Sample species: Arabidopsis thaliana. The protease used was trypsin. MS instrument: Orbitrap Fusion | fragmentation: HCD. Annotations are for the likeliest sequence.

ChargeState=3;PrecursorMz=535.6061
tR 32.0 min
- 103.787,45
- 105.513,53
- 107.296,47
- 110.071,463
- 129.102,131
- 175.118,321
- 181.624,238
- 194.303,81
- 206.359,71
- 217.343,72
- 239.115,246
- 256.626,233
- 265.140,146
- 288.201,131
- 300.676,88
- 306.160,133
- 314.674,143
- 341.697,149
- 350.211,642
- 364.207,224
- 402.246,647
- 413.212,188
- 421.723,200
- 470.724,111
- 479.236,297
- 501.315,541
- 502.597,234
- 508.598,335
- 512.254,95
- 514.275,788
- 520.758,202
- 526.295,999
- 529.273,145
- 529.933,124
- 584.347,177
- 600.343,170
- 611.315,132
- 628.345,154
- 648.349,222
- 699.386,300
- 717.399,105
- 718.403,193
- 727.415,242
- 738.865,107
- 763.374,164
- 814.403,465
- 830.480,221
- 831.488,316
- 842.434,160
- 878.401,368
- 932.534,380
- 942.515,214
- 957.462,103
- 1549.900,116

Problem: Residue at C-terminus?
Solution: Arginine (R).

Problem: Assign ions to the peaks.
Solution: 175.118 (y1); 256.626 (b4-NH3²⁺); 265.140 (b4²⁺); 288.201 (y2); 306.160 (b5-NH3²⁺); 314.674 (b5²⁺); 364.207 (b6²⁺); 402.246 (y3); 413.212 (b7-NH3²⁺); 421.723 (b7²⁺); 470.724 (b8-NH3²⁺); 479.236 (b8²⁺); 501.315 (y4); 512.254 (b4-NH3); 514.275 (parent-CH4SO³⁺); 529.273 (b4); 529.933 (parent-NH3³⁺); 584.347 (y5-CH4SO); 600.343 (a5); 611.315 (b5-NH3); 628.345 (b5); 648.349 (y5); 727.415 (b6); 738.865 (y12²⁺); 763.374 (y6); 814.403 (y7-CH4SO); 842.434 (b7); 878.401 (y7); 957.462 (b8)

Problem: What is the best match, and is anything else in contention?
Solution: KERDVVDDM[Oxidation]VNIR
Probability: 0.99

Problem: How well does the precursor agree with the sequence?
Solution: Computed m/z 535.6069, giving -1.5 ppm error.